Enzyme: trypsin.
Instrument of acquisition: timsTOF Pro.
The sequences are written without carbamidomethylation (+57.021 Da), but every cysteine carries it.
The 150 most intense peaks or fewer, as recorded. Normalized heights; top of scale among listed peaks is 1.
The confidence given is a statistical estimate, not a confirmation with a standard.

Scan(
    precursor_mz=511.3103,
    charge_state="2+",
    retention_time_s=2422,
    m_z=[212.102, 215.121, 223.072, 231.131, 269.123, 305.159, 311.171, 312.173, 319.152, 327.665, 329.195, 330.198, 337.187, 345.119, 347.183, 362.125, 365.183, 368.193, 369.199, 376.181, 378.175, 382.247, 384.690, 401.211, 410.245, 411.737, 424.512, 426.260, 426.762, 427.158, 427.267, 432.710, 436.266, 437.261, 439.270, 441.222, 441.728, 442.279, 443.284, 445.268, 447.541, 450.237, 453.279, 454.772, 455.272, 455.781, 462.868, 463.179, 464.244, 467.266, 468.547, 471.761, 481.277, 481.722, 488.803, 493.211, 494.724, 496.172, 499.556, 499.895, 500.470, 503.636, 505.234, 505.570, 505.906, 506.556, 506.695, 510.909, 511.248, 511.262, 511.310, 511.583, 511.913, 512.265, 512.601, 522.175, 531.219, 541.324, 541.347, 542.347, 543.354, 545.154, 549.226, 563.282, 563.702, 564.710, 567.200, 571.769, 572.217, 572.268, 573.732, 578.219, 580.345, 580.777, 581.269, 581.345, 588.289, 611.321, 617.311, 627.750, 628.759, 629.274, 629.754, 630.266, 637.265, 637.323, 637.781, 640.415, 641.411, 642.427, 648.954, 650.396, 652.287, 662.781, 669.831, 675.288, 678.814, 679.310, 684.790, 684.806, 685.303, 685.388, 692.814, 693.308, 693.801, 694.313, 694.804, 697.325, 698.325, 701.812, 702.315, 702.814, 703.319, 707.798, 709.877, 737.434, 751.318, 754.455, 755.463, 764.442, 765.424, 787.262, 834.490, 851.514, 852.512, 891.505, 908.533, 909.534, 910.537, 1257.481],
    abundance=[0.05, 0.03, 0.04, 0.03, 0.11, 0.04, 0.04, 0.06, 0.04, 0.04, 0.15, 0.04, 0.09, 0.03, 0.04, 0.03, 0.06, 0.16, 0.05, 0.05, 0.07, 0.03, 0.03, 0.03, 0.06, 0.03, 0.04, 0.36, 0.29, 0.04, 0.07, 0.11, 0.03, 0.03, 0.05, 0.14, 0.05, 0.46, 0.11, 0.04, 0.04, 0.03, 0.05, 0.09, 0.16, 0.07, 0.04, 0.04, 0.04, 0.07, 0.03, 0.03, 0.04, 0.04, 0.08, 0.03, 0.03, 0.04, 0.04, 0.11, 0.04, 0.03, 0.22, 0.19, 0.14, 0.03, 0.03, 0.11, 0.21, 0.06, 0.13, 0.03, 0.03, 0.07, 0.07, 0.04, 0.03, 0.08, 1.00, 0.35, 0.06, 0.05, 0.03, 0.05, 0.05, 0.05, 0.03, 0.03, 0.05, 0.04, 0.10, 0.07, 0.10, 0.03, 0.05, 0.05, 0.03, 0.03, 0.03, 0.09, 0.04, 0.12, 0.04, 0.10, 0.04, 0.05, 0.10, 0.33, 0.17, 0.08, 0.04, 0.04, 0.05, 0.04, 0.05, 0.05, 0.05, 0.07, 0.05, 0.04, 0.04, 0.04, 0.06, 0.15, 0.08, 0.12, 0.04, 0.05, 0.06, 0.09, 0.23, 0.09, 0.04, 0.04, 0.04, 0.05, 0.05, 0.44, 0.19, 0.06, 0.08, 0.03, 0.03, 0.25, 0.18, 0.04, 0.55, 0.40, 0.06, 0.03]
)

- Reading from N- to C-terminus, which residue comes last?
  Arginine, i.e. R.

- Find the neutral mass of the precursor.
  1020.606 Da. Working: subtract the proton mass 1.00728 from the m/z, then multiply by 2.

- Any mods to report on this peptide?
  Modifications to report: none.

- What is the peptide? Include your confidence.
  * IGPNVVIGPR (very high)

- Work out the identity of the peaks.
  m/z 329.195: y3
m/z 442.279: y4
m/z 541.347: y5
m/z 640.415: y6
m/z 754.455: y7
m/z 851.514: y8
m/z 426.260: y8(2+)
m/z 908.533: y9
m/z 454.772: y9(2+)
m/z 481.277: b5
m/z 580.345: b6
m/z 312.173: y3-17
m/z 737.434: y7-17
m/z 834.490: y8-17
m/z 891.505: y9-17
m/z 365.183: b4-17
m/z 511.310: parent(2+)
m/z 212.102: internal PN
m/z 269.123: internal GPN
m/z 311.171: internal PNV
m/z 368.193: internal GPNV
m/z 330.198: y3 13C
m/z 369.199: internal GPNV 13C
m/z 426.762: y8(2+) 13C
m/z 427.267: y8(2+) 13C2
m/z 443.284: y4 13C
m/z 542.347: y5 13C
m/z 543.354: y5 13C2
m/z 581.345: b6 13C
m/z 755.463: y7 13C
m/z 852.512: y8 13C
m/z 909.534: y9 13C
m/z 910.537: y9 13C2

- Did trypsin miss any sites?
  None present.

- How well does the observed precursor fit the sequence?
  Using the theoretical m/z of 511.3113, one obtains an error of -1.9 ppm.

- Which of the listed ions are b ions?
  b5 and b6.

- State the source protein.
  mannose-1-phosphate guanylyltransferase (JYZ213_LOCUS10619, A0A813ZP09, Adineta steineri), residues 319 to 328; it is shared, with other genes numbering 8.